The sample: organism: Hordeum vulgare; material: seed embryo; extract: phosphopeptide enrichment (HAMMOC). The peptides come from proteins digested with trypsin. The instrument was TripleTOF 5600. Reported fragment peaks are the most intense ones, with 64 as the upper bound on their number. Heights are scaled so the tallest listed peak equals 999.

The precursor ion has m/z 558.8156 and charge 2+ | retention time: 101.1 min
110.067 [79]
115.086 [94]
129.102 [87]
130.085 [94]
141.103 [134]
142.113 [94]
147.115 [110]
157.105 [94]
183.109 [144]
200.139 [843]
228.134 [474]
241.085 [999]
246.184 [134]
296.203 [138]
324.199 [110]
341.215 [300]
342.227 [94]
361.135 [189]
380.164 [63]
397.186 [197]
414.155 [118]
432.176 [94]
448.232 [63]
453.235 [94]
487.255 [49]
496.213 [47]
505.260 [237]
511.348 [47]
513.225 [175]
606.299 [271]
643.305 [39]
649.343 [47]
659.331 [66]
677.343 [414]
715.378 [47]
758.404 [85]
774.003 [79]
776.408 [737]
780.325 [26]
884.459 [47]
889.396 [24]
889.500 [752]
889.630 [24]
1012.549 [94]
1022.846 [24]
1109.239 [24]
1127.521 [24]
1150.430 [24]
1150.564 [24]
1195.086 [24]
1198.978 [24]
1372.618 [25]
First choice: NIIVATGSDVK - high
PTMs: none
Calculated monoisotopic mass: 1115.6186 Da
Share of listed intensity explained: 59%
Backbone bonds with an ion: 8 of 10
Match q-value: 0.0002
Observed mass: 1115.617 Da
Order not fixed by the main ion series: N1-I2, S8-D9
Matched peaks: y1-H2O = 129.102, y1-NH3 = 130.085, y1 = 147.115, a2 = 200.139, b2 = 228.134, y2 = 246.184, b3 = 341.215, int. TGSD = 361.135, y4 = 448.232, y5-H2O = 487.255, y5 = 505.260, y6 = 606.299, y7-H2O = 659.331, y7 = 677.343, y8-H2O = 758.404, y8 = 776.408, y9 = 889.500